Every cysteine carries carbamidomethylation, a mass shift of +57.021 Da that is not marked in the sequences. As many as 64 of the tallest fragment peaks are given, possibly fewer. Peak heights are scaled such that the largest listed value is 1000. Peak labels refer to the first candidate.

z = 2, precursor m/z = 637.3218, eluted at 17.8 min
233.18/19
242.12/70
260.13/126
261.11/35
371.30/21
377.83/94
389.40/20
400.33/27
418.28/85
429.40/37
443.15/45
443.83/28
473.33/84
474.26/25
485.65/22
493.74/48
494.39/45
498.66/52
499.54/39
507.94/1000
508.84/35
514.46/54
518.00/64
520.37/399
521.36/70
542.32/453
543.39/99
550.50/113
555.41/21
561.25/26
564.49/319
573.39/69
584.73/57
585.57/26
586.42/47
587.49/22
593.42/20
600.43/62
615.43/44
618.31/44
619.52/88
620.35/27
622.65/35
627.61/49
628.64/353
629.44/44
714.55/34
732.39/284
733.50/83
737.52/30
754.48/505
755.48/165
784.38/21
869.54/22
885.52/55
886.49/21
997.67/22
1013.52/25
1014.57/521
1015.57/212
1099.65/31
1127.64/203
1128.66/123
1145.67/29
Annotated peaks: y2 260.13, y3 389.40, y4 520.37, y6 732.39, y7 869.54, b4 542.32, b6 754.48, b6 2+ 377.83, b7 885.52, b8 1014.57, b8 2+ 507.94, b9 1127.64, b9 2+ 564.49, y3-H2O 371.30, y5-NH3 618.31, y9-H2O 2+ 550.50, a4 514.46, parent-H2O 2+ 628.64, y4 isotope 521.36, b4 isotope 543.39, y6 isotope 733.50, b6 isotope 755.48, b7 isotope 886.49, b8 isotope 1015.57, b9 isotope 1128.66
Peptide call: RTFHPDMEIK
Confidence: secure
Mods: none | Formula: C56H88N16O16S | Error: +0.4 ppm | Bond coverage: 6 of 9 | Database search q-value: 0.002 | From protein: Large ribosomal subunit protein uL6 (rplF, P46898) | Location: 36-45 | Neutral mass: 1272.629 Da | Specificity: one end was not made by the enzyme

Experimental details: Species of origin: Bacillus subtilis subsp. subtilis str. 168. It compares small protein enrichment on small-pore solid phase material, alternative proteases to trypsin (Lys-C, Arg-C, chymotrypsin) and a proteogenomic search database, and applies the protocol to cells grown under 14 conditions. Sample conditions: strain: 168 trp+; material: cells (intracellular proteins); extract: Lys-C digest; method: LTQ Orbitrap Elite, CID. Proteins were proteolysed with trypsin. Peptide fragmentation: CID. Low-resolution MS/MS; allow 0.5 m/z on fragment masses.